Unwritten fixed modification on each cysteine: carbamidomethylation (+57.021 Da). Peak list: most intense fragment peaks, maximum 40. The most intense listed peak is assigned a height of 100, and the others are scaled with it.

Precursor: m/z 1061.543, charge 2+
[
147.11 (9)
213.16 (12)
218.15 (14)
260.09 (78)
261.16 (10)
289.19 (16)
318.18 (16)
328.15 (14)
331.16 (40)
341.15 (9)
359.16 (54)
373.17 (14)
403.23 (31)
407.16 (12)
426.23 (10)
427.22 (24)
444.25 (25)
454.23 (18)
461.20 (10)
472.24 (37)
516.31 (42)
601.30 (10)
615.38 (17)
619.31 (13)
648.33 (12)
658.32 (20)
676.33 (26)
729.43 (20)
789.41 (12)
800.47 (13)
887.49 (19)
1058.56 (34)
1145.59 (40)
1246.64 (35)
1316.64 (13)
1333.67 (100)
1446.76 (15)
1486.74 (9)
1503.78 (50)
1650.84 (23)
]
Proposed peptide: SGDVLFGISTSGNSANVLNAAK (prob. 99%)
Share of listed intensity explained: 90%; Bonds covered: 17 of 21; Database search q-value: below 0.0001; Protein: Phosphoheptose isomerase (gmhA, A0AAI8MLJ5); Observed mass: 2121.071 Da; Order taken from the database: S1-D3, G12-N13, S14-A15
Annotation: y1 (147.11), internal-VL (213.16), y2 (218.15), b3 (260.09), internal-LF (261.16), y3 (289.19), internal-LFG (318.18), a4 (331.16), b4-H2O (341.15), b4 (359.16), y4 (403.23), a5 (444.25), b5-H2O (454.23), b5 (472.24), y5 (516.31), b6-H2O (601.30), y6 (615.38), b6 (619.31), a7 (648.33), b7-H2O (658.32), b7 (676.33), y7 (729.43), b8 (789.41), y9 (887.49), y11 (1058.56), y12 (1145.59), y13 (1246.64), y14-NH3 (1316.64), y14 (1333.67), y15 (1446.76), y16-NH3 (1486.74), y16 (1503.78), y17 (1650.84)

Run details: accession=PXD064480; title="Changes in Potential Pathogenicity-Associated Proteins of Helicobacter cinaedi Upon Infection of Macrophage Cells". The sample is from Helicobacter cinaedi CCUG 18818 = ATCC BAA-847. Recorded for this sample: strain: ATCC BAA-847. The digest was prepared with trypsin. The mass spectrometer was Q Exactive HF.